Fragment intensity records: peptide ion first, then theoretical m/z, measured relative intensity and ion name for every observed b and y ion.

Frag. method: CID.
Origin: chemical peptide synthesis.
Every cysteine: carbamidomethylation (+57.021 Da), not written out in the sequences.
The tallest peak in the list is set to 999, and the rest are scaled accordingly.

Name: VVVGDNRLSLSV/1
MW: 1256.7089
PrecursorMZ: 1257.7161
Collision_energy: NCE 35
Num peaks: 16
355.234 1 b4
405.234 1 y4
470.261 3 b5
518.318 3 y5
584.304 15 b6
674.420 24 y6
740.405 83 b7
788.462 999 y7
853.489 19 b8
903.489 17 y8
940.521 28 b9
960.511 18 y9
1053.605 44 b10
1059.579 18 y10
1140.637 128 b11
1158.648 536 y11

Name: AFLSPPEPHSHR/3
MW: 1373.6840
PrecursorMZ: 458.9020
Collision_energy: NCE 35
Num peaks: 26
156.593 3 y2++
175.119 37 y1
200.109 14 y3++
219.113 198 b2
312.178 28 y2
317.164 65 y5++
332.197 108 b3
381.686 19 y6++
399.210 14 y3
419.229 113 b4
430.212 55 y7++
478.738 552 y8++
488.748 6 b9++
516.282 15 b5
522.255 753 y9++
532.264 8 b10++
536.269 8 y4
578.797 999 y10++
613.334 22 b6
633.322 9 y5
652.331 17 y11++
742.377 12 b7
762.364 7 y6
839.430 1 b8
859.417 1 y7
976.489 1 b9

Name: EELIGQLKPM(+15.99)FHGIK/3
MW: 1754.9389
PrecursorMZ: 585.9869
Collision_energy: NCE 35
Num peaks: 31
259.092 13 b2
260.197 3 y2
301.176 1 y5++
317.218 3 y3
372.177 14 b3
423.221 65 y7++
454.277 20 y4
456.263 2 b8++
485.261 12 b4
487.268 51 y8++
504.790 1 b9++
542.282 8 b5
543.810 68 y9++
578.308 7 b10++
601.346 2 y5
607.839 35 y10++
636.350 999 y11++
651.842 2 b11++
670.341 3 b6
692.892 176 y12++
720.371 1 b12++
748.381 3 y6
748.882 3 b13++
749.434 89 y13++
783.425 5 b7
805.424 3 b14++
845.434 40 y7
911.520 4 b8
973.529 1 y8
1008.572 1 b9
1086.613 1 y9

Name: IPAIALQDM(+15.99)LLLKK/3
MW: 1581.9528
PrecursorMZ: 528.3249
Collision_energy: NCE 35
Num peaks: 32
211.144 29 b2
251.192 1 y4++
275.208 4 y2
282.181 17 b3
307.734 1 y5++
381.251 51 y6++
388.292 7 y3
395.265 9 b4
438.765 4 y7++
466.302 18 b5
501.376 14 y4
502.794 15 y8++
559.336 22 y9++
579.386 146 b6
594.855 61 y10++
614.460 9 y5
651.397 113 y11++
686.915 599 y12++
707.445 2 b7
718.931 3 b13++
735.442 999 y13++
761.495 11 y6
822.472 13 b8
876.522 8 y7
969.507 5 b9
1004.581 3 y8
1082.591 5 b10
1117.665 1 y9
1188.702 1 y10
1195.676 6 b11
1301.786 1 y11
1308.760 1 b12

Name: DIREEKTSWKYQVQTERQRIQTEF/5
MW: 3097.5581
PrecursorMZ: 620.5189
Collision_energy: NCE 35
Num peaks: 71
193.113 1 b3++
229.118 7 b2
257.635 2 b4++
291.487 1 b7+++
295.129 2 y2
320.498 4 b8+++
322.156 3 b5++
382.524 3 b9+++
385.219 26 b3
386.203 17 b6++
396.177 7 y3
397.214 8 y6++
425.223 4 b10+++
436.727 56 b7++
461.243 4 y7++
479.577 24 b11+++
480.243 13 b8++
514.262 220 b4
524.235 11 y4
539.294 46 y8++
555.286 35 b13+++
597.972 999 b14+++
603.815 21 y9++
609.311 18 y14+++
631.655 12 b15+++
637.319 107 y5
637.330 107 b10++
643.305 633 b5
654.339 63 y10++
674.669 27 b16+++
714.036 78 y16+++
718.368 138 y11++
718.862 298 b11++
726.703 9 b17+++
743.047 333 y17+++
767.902 266 y12++
769.389 74 b18+++
771.400 407 b6
782.891 8 b12++
793.420 7 y6
819.428 22 y19+++
821.423 8 b19+++
831.932 221 y13++
832.426 221 b13++
862.442 7 y20+++
872.447 7 b7
896.455 30 b14++
901.804 3 b21+++
905.456 24 y21+++
913.463 314 y14++
921.479 7 y7
935.486 1 b22+++
946.979 4 b15++
959.479 5 b8
977.511 97 y15++
978.500 44 b23+++
995.184 2 y23+++
1011.500 3 b16++
1077.580 2 y8
1089.551 1 b17++
1114.066 6 y17++
1145.559 5 b9
1153.580 1 b18++
1164.590 1 y18++
1206.623 1 y9
1228.638 1 y19++
1273.654 1 b10
1307.670 1 y10
1352.202 1 b21++
1436.717 1 b11
1663.844 1 b13

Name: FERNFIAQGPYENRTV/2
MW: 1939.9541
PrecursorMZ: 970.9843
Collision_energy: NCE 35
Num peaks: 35
277.118 4 b2
375.235 26 y3
433.219 68 b3
468.233 5 y8++
489.278 280 y4
532.262 5 y9++
532.270 5 b9++
547.262 45 b4
567.781 4 y10++
618.321 36 y5
624.323 5 y11++
662.328 8 b11++
694.331 76 b5
781.384 24 y6
783.870 120 b13++
807.415 205 b6
832.929 999 y14++
861.921 236 b14++
878.437 260 y7
878.452 260 b7
897.450 32 y15++
912.445 162 b15++
935.458 284 y8
1006.510 224 b8
1063.517 256 y9
1063.532 256 b9
1134.554 348 y10
1160.585 10 b10
1247.638 127 y11
1323.648 60 b11
1394.706 85 y12
1452.691 369 b12
1508.749 114 y13
1566.734 24 b13
1664.850 1 y14

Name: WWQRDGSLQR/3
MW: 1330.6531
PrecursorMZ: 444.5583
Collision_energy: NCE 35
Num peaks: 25
175.119 12 y1
208.634 7 y3++
252.150 7 y4++
280.661 3 y5++
303.178 56 y2
329.166 24 b4++
338.175 5 y6++
373.166 126 b2
386.680 17 b5++
415.191 21 b6++
416.225 129 y7++
416.262 129 y3
458.707 6 b7++
480.254 999 y8++
501.224 14 b3
503.294 24 y4
515.249 45 b8++
560.315 36 y5
573.294 615 y9++
657.326 5 b4
675.342 18 y6
772.353 2 b5
829.374 3 b6
916.406 3 b7
1029.490 1 b8

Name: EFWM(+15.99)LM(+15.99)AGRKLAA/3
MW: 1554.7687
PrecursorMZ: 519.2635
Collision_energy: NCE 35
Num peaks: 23
161.092 4 y2
274.176 4 y3
277.118 40 b2
279.690 8 y5++
308.200 78 y6++
343.719 247 y7++
402.271 22 y4
417.237 424 y8++
463.198 414 b3
473.779 999 y9++
547.296 614 y10++
558.372 9 y5
610.233 9 b4
615.394 10 y6
640.336 308 y11++
686.431 9 y7
698.349 8 b11++
713.870 19 y12++
723.317 6 b5
733.868 38 b12++
833.466 9 y8
870.352 1 b6
946.550 1 y9